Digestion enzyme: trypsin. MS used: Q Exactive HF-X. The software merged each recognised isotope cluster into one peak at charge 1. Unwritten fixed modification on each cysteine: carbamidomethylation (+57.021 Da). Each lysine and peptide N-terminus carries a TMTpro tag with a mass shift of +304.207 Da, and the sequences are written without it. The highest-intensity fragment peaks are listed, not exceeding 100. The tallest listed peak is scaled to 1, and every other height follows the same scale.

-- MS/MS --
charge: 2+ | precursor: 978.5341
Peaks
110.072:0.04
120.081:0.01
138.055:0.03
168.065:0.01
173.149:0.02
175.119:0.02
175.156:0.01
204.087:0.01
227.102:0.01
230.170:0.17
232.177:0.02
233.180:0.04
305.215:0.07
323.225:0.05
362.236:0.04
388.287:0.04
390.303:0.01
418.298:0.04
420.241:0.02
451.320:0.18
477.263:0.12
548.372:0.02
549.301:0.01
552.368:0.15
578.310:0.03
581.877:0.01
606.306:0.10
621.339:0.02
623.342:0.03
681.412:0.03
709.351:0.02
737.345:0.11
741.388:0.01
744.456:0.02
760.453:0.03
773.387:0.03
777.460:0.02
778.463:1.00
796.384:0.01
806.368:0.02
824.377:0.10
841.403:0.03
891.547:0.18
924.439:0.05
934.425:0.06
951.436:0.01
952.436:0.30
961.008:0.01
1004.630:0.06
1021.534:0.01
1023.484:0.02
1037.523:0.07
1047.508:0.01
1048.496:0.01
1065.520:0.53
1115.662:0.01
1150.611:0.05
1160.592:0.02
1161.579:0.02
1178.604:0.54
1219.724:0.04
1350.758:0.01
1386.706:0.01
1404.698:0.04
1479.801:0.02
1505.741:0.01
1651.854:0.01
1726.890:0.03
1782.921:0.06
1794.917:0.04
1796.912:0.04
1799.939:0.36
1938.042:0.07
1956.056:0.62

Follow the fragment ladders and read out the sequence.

With m/z 978.5341 and charge 2+, the precursor has a neutral mass of 1955.054 Da.

y ions, from the C-terminus, starting at water plus a proton (19.018):
y1 451.320: +432.302 = K(+304.21)
y2 552.368: +101.048 = T
y3 681.412: +129.044 = E
y4 778.463: +97.051 = P
y5 891.547: +113.084 = L/I
y6 1004.630: +113.083 = L/I
y8 1219.724: +215.094 = perhaps N + T, or Q + S (order unknown)
y9 1350.758: +131.034 = M
y10 1479.801: +129.043 = E
Delta mass, final y ion to intact peptide (MH+): 476.26 = perhaps D + G, after taking off the terminal +304.21 (order unknown)

Beginning at a proton (1.007), read the b ions from the N-terminus:
b1 362.236: +361.229 = G with the terminal +304.21
b2 477.263: +115.027 = D
b3 606.306: +129.043 = E
b4 737.345: +131.039 = M
b5 824.377: +87.032 = S
b6 952.436: +128.059 = Q
b7 1065.520: +113.084 = L/I
b8 1178.604: +113.084 = L/I
b10 1404.698: +226.094 = perhaps E + P (order unknown)
b11 1505.741: +101.043 = T
The whole peptide (MH+ - H2O) lies 432.31 above the last b ion, matching K(+304.21)

The peptide assignment is GDEMSQLLPETK, for which the calculated mass is 1955.053 Da. The ladders do not distinguish L from I.

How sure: very high
Annotation: 227.102 -> int PE, 305.215 -> whole tag, 362.236 -> b1, 451.320 -> y1, 477.263 -> b2, 552.368 -> y2, 578.310 -> a3, 606.306 -> b3, 681.412 -> y3, 709.351 -> a4, 737.345 -> b4, 760.453 -> y4-H2O, 778.463 -> y4, 796.384 -> a5, 806.368 -> b5-H2O, 824.377 -> b5, 891.547 -> y5, 924.439 -> a6, 934.425 -> b6-H2O, 952.436 -> b6, 1004.630 -> y6, 1037.523 -> a7, 1047.508 -> b7-H2O, 1048.496 -> b7-NH3, 1065.520 -> b7, 1115.662 -> y7-NH3, 1150.611 -> a8, 1160.592 -> b8-H2O, 1161.579 -> b8-NH3, 1178.604 -> b8, 1219.724 -> y8, 1350.758 -> y9, 1404.698 -> b10, 1479.801 -> y10, 1505.741 -> b11, 1956.056 -> p